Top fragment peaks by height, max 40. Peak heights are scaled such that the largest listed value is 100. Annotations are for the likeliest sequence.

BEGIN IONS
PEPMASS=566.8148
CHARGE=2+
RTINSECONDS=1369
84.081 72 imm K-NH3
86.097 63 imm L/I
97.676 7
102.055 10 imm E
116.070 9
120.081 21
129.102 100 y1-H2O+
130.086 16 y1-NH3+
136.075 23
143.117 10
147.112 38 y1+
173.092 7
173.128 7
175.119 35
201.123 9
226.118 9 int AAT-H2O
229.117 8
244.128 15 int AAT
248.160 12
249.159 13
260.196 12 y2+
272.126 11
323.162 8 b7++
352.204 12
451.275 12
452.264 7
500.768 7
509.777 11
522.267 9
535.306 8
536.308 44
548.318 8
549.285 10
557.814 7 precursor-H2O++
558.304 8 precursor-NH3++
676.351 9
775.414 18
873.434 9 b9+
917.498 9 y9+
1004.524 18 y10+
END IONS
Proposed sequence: KSGAATEVELK
Match probability: 99%
Also possible: -
Intensity explained: 55% | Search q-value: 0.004 | Stretches of unproven order: G3-E7, V8-E9

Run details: Cleaved with trypsin. MS2 spectra: HCD, acquired on Q Exactive Plus.